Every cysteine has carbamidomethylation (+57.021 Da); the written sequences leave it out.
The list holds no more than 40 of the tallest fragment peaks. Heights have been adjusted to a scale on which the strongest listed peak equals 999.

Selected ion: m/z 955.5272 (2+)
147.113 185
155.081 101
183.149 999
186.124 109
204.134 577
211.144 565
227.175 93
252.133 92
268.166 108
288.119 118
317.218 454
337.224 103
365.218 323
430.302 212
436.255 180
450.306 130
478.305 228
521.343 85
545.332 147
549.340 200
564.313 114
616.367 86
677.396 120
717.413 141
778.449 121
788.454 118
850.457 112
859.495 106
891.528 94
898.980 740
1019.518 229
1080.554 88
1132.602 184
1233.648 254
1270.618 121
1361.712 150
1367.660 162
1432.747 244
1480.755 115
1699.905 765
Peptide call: LPPGLAQTLCAATADILGK 0.99
Mods: only the fixed ones
Chemical formula: C84H144N22O26S
Calculated monoisotopic mass: 1909.0343 Da
Mass error: +2.9 ppm
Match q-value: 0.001
Marked peaks:
mz,ion
147.113,y1
155.081,PG internal
183.149,a2
186.124,y2-H2O
204.134,y2
211.144,b2
227.175,IL internal
252.133,PPG internal
268.166,PGL internal
288.119,TAD internal
317.218,y3
337.224,a4
365.218,b4
430.302,y4
436.255,PPGLA internal
450.306,a5
478.305,b5
521.343,a6
545.332,y5
549.340,b6
564.313,PPGLAQ internal
616.367,y6
677.396,b7
717.413,y7
778.449,b8
788.454,y8
850.457,y17²⁺
859.495,y9
891.528,b9
898.980,y18²⁺
1019.518,y10
1132.602,y11
1233.648,y12
1361.712,y13
1432.747,y14
1480.755,b15
1699.905,y17

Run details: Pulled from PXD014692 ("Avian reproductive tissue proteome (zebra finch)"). Sample: Taeniopygia guttata. The study characterises the germline-restricted chromosome (GRC) of the zebra finch and tests whether GRC-linked gene paralogs are translated. Testes from seven males and ovaries from two females were analysed by gel-fractionated shotgun proteomics, searching for peptides specific to GRC-linked versus autosomal paralogs. Sample details: run type: fraction series; extract: RIPA buffer protein extract, SDS-PAGE in-gel tryptic digest. Cleavage enzyme: trypsin. Fragmentation: HCD; instrument: Q Exactive.